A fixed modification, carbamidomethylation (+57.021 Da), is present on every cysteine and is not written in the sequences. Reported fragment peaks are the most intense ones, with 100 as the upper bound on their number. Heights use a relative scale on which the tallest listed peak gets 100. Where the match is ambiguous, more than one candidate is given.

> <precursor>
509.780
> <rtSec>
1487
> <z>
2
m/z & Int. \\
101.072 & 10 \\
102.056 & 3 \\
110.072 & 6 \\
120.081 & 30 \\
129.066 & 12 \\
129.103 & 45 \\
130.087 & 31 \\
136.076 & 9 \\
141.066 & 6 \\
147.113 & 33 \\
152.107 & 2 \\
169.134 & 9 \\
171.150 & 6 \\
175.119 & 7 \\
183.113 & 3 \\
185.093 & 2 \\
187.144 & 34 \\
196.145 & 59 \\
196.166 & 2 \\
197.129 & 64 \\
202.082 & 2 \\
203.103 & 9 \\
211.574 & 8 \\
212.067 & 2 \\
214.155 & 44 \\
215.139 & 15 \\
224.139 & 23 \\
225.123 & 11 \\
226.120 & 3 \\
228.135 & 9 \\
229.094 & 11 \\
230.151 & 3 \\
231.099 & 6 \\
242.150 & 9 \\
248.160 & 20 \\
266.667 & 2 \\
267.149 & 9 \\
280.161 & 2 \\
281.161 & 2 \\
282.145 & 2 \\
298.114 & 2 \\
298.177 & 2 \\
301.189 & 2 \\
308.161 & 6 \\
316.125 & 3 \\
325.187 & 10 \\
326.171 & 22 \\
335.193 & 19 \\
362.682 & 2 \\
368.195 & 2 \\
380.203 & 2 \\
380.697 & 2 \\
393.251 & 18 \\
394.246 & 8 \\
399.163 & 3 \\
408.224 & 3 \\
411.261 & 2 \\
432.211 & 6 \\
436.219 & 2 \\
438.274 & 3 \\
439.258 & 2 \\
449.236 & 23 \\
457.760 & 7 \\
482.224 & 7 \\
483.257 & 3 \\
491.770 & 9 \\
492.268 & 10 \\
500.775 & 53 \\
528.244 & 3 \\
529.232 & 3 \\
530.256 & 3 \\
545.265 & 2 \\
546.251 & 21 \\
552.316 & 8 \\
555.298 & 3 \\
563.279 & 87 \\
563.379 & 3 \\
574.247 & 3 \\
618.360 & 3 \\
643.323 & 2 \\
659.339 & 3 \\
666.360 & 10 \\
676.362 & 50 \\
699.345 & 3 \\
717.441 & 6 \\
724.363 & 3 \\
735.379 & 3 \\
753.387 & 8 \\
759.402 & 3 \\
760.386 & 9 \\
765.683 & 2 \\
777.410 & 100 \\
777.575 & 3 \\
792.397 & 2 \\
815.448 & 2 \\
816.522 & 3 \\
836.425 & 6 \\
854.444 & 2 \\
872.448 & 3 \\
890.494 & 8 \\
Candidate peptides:
1) QLTLNNSTK | 99%
Formula: C42H75N13O16; Calculated mass: 1017.5455 Da; Matched intensity: 71%; Backbone bonds with an ion: 8 of 8; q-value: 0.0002; Source protein: Uncharacterized protein (CD630_27160, Q183F1); Protein's organism: Clostridioides difficile; Observed mass: 1017.545 Da; Order not shown by the fragments: none
Identified fragments: 101.072 [a1] | 129.103 [y1-H2O] | 130.087 [y1-NH3] | 147.113 [y1] | 187.144 [LT-CO internal] | 197.129 [LT-H2O internal] | 202.082 [NS internal] | 214.155 [a2] | 215.139 [LT internal] | 224.139 [b2-H2O] | 225.123 [y4^2+] | 228.135 [LN internal] | 229.094 [NN internal] | 230.151 [y2-H2O] | 242.150 [b2] | 248.160 [y2] | 282.145 [y5^2+] | 298.114 [NNS-H2O internal] | 316.125 [NNS internal] | 325.187 [b3-H2O] | 326.171 [b3-NH3] | 335.193 [y3] | 380.203 [y7-H2O^2+] | 380.697 [y7-NH3^2+] | 432.211 [y4-NH3] | 438.274 [b4-H2O] | 439.258 [b4-NH3] | 449.236 [y4] | 500.775 [parent-H2O^2+] | 545.265 [y5-H2O] | 546.251 [y5-NH3] | 552.316 [b5-H2O] | 563.279 [y5] | 659.339 [y6-NH3] | 666.360 [b6-H2O] | 676.362 [y6] | 753.387 [b7-H2O] | 759.402 [y7-H2O] | 760.386 [y7-NH3] | 777.410 [y7] | 854.444 [b8-H2O] | 872.448 [b8] | 890.494 [y8]

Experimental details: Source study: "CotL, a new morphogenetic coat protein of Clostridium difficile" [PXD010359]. Organism(s): Clostridioides difficile 630. Proteins were cut into peptides with trypsin. Measured on Q Exactive HF (HCD).